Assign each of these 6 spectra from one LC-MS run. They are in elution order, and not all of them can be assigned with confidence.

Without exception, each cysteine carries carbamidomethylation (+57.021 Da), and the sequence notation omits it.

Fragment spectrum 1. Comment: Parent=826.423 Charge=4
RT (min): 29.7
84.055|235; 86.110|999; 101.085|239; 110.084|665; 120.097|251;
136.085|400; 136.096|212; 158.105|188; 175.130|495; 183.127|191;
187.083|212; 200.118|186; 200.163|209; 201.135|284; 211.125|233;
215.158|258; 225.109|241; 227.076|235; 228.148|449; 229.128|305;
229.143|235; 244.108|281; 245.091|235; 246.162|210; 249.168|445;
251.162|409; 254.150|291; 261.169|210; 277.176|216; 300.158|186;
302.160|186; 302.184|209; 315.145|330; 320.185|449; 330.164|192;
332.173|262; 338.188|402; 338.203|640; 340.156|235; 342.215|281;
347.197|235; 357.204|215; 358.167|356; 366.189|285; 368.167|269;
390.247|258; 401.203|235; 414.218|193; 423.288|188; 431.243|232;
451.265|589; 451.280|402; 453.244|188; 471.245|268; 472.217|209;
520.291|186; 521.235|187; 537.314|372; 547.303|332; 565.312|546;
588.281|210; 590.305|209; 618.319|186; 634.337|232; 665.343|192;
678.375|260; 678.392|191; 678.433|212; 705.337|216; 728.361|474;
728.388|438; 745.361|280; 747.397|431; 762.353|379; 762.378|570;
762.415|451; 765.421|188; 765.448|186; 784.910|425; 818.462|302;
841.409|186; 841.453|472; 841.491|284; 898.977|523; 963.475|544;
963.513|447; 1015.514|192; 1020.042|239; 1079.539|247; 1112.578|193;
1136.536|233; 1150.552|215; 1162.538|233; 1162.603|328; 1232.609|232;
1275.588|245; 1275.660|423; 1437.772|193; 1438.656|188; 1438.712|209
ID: LSHLSLNAKDANLEDLLYLFNRPAYANAR (prob. 99%)
Explained intensity: 34%
Source protein: Outer membrane protein (HGK51_05195, A0ABD7CDV8)
Residues: 147-175
Species: Helicobacter pylori
Measured neutral mass: 3301.663 Da
Peak identities: y2 +AR (246.162), y4 +AN (431.243), y6 +AY (665.343), y7 +P (762.378), y10^2 +FNR (590.305), y12^2 +YL (728.388), y13^2 +L (784.910), y14^2 +L (841.453), y15^2 +D (898.977), y16^2 +E (963.513), y17^2 +L (1020.042), y19^2 +AN (1112.578), b3 +LSH (338.188), b4 +L (451.265), b7 +SLN (765.421), y2-H2O (228.148), y2-NH3 (229.128), y4-NH3 (414.218), y7-NH3 (745.361), y9-NH3 (1015.514), y10-NH3 (1162.603), y11-NH3 (1275.660), y12-NH3 (1438.712), b5-H2O (520.291), b7-H2O (747.397), b8-H2O (818.462), internal-LED-H2O (340.156), internal-LED (358.167), internal-LEDL (471.245), internal-LYLF (537.314), internal-PAYANA (588.281)

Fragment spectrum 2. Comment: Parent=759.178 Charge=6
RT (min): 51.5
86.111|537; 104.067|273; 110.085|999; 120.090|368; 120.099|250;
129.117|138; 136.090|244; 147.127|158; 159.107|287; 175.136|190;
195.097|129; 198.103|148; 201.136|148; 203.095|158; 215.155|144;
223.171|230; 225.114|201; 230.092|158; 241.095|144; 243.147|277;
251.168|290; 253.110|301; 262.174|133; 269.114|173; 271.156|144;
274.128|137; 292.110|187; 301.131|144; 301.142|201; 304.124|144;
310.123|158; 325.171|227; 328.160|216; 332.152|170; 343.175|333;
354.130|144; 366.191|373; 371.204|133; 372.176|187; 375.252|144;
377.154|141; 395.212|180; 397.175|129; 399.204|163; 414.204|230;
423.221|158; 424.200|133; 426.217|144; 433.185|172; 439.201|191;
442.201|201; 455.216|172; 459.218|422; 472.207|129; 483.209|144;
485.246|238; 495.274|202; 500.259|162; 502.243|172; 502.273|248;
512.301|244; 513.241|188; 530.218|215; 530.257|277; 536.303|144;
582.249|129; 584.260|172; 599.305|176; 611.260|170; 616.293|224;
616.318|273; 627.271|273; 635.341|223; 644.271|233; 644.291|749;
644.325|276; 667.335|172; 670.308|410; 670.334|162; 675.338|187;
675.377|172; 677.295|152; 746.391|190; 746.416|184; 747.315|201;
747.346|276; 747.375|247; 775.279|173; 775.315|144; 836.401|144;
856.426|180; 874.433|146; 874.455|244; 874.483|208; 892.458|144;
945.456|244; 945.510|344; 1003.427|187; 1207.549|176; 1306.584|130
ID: RMGNANMIDSMIHDGLWDAFNNYHMGITADNVAQAYHISR (prob. 90%)
Explained intensity: 24%
Measured neutral mass: 4549.024 Da
Peak identities: y4 (512.301), y5 +Y (675.338), y6 +A (746.391), y7 +Q (874.455), y8 +A (945.510), b4 (459.218), b5 +A (530.257), b6 +N (644.291), b7 +M (775.315), b9 +ID (1003.427), b9^2 (502.243), b11^2 +SM (611.260), y4-NH3 (495.274), y7-H2O (856.426), b4-NH3 (442.201), b5-NH3 (513.241), b6-NH3 (627.271), a1 (129.117), a6 (616.293), a7 (747.346), internal-AYHI (485.246)

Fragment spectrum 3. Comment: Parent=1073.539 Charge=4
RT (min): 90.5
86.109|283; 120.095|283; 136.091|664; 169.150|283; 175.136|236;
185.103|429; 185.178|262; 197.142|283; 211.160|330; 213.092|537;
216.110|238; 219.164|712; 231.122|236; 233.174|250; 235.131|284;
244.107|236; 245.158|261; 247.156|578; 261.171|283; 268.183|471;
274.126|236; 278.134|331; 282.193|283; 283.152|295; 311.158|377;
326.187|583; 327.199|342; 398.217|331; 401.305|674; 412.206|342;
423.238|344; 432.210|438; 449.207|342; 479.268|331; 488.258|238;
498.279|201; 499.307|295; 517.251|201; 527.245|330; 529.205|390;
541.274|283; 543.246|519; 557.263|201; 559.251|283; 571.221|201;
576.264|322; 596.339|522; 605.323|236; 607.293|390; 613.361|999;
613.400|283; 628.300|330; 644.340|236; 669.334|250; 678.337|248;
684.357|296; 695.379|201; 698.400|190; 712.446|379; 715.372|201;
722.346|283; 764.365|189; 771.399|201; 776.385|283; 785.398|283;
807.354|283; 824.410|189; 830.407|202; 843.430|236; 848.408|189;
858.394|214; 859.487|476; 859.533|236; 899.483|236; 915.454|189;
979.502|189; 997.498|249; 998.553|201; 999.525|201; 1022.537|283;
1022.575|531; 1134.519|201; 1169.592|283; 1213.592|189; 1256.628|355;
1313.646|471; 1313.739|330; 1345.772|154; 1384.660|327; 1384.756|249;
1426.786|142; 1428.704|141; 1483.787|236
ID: FVLVNAGSYALPLAQSMGYGLDLGCLPVAGSFYFVPDLLR (prob. 90%)
Explained intensity: 26%
Source protein: Malate:quinone oxidoreductase (mqo, O24913)
Residues: 217-256
Species: Helicobacter pylori
Measured neutral mass: 4290.127 Da
Peak identities: y5 (613.361), y6 +V (712.446), y7 +F (859.487), y8 +Y (1022.575), y9 +F (1169.592), y10 +S (1256.628), y11 +G (1313.646), y12 +A (1384.756), y13 +V (1483.787), b10 (1022.537), b13 +LPL (1345.772), y2-NH3^2 (136.091), y4-NH3 (499.307), y5-NH3 (596.339), y6-NH3 (695.379), b7-NH3 (684.357), b8-NH3 (771.399), internal-LVN (327.199), internal-YGLD (449.207), internal-PLAQSM (628.300)

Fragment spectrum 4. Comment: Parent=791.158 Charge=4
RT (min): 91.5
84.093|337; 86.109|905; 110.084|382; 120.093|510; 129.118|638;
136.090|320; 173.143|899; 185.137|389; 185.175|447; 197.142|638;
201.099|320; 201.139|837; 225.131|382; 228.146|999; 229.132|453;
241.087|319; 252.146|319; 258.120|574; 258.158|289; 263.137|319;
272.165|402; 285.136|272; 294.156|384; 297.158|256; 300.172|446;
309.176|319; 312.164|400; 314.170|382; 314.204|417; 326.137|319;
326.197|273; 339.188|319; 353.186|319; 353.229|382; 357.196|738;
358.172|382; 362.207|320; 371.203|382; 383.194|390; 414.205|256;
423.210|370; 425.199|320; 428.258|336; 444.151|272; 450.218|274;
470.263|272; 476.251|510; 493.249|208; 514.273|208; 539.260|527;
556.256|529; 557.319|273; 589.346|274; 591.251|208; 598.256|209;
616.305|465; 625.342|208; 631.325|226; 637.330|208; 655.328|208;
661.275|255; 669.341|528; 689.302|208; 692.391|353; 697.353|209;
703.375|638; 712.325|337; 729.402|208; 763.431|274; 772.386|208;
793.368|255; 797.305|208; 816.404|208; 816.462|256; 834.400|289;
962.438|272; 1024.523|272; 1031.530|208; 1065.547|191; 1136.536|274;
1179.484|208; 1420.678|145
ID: SLAEINSTIMVIVQEINAVSSQMNLNSQK (prob. 90%)
Explained intensity: 15%
Measured neutral mass: 3160.603 Da
Peak identities: y3 +SQK (362.207), y4 +N (476.251), y5 +L (589.346), y6 +N (703.375), y7 +M (834.400), y8 +Q (962.438), y10 +SS (1136.536), y13 +NAV (1420.678), b3 +SLA (272.165), b5 +EI (514.273), b8 +NST (816.404), y9-H2O (1031.530), b4-H2O (383.194), b7-H2O (697.353)

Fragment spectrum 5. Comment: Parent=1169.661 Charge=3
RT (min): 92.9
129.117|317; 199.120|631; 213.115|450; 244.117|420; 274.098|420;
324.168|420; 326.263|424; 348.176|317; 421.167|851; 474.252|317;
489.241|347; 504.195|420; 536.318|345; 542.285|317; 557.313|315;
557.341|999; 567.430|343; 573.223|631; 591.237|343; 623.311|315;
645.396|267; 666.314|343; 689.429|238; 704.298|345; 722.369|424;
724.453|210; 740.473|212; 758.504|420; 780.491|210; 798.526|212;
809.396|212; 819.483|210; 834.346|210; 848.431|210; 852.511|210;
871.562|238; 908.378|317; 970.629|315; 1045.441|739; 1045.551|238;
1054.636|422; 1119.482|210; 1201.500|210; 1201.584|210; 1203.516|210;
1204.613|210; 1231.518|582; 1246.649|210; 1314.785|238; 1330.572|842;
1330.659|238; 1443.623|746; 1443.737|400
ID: [Acetyl]-MGGFTSVWHWVIVLLVIVLLFGAKKIPELAK (prob. 90%)
Explained intensity: 32%
Source protein: Sec-independent protein translocase protein TatA (tatA, A0A1Q9JBH0)
Residues: 1-31
Species: Helicobacter pylori
Measured neutral mass: 3505.961 Da
Peak identities: y5 (557.341), y7 +KI (798.526), y10 +GAK (1054.636), y12 +LF (1314.785), b8 (908.378), b9 +H (1045.441), b10 +W (1231.518), b11 +V (1330.572), b12 +I (1443.737), b12^2 (722.369), y7-H2O (780.491), b7-H2O (704.298), b22-H2O^2 (1246.649), a10 (1203.516)

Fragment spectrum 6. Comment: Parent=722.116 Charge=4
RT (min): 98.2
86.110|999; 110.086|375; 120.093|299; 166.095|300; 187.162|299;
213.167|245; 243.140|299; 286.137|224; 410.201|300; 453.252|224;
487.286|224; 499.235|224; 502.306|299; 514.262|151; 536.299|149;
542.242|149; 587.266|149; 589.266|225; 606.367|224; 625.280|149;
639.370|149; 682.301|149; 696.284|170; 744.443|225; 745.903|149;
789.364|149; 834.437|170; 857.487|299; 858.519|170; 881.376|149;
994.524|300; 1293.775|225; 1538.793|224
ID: VMTQEETGQTLIGGM[Oxidation]GELHLEIIVDR (prob. 50%); else VM[Oxidation]TQEETGQTLIGGMGELHLEIIVDR (prob. 5%)
The fragments leave the site open.
Measured neutral mass: 2884.435 Da
Peak identities (best match): y4 (502.306), y6 +EI (744.443), y7 +L (857.487), y15^2 (834.437), b5 (589.266), y4-NH3^2 (243.140)

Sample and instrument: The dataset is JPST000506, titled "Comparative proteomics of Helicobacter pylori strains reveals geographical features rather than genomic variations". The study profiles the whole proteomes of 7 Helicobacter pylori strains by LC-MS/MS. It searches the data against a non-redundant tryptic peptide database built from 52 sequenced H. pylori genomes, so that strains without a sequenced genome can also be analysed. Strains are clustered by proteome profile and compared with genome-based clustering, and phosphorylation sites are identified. Recorded for this sample: organism: Helicobacter pylori. Cleavage enzyme: trypsin.